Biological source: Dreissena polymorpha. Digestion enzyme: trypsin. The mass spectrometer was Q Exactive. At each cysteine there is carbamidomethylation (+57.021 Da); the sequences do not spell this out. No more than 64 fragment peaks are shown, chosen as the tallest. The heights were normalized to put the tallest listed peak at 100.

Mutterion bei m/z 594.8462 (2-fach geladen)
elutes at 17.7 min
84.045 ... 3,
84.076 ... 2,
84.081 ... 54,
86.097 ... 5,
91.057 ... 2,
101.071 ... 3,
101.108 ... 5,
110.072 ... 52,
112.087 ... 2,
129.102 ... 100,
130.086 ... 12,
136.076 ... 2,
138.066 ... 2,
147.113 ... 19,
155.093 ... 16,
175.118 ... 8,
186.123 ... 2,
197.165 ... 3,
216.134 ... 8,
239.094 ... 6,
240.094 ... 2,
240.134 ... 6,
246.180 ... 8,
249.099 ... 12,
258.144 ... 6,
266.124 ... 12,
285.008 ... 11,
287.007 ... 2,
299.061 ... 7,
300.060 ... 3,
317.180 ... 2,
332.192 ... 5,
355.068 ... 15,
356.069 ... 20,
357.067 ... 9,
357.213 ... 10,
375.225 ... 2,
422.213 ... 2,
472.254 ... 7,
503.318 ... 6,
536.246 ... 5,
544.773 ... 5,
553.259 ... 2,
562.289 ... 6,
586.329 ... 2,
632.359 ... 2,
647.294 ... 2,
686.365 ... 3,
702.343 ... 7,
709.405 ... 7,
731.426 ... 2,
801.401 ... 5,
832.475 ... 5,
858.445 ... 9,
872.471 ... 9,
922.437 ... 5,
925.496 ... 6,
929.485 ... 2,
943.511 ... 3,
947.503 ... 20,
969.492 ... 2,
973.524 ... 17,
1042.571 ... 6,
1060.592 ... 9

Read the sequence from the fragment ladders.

The 2+ precursor ion, m/z 594.8462, has neutral mass 1187.678 Da.

Stepping through the y ions from the C-terminus, beginning from water plus a proton (19.018):
y1 147.113: +128.095 = K
y2 246.180: +99.067 = V
y3 375.225: +129.045 = E
y4 503.318: +128.093 = K
y5 632.359: +129.041 = E
y6 731.426: +99.067 = V
y7 832.475: +101.049 = T
y8 947.503: +115.028 = D
y9 1060.592: +113.089 = L/I
The gap from the last y ion to the whole peptide (MH+) is 128.09, which corresponds to K

Beginning at a proton (1.007), read the b ions from the N-terminus:
b? 357.213: +356.206 = residues not identified by this step
b? 686.365: +329.152 = residues not identified by this step
b? 943.511: +257.146 = a gap that could be E + K, or R + T
b? 1042.571: +99.060 = V
Beyond the last b ion, up to the whole peptide (MH+, less water): 128.10 = K

Sequence matched: KLDTVEKEVK (theoretical mass 1187.676 Da). The steps do not tell L from I, so the letters chosen there are not shown by the ladders.

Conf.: confident
Matched peaks: [(147.113, "y1"), (246.180, "y2"), (375.225, "y3"), (503.318, "y4"), (632.359, "y5"), (731.426, "y6"), (832.475, "y7"), (947.503, "y8"), (1060.592, "y9"), (357.213, "b3"), (686.365, "b6"), (943.511, "b8"), (472.254, "b8++"), (1042.571, "b9"), (129.102, "y1-H2O"), (130.086, "y1-NH3"), (929.485, "y8-H2O"), (925.496, "b8-H2O"), (101.108, "a1"), (586.329, "prec-NH3++"), (84.045, "imm E-H2O"), (84.081, "imm K-NH3"), (86.097, "imm L/I")]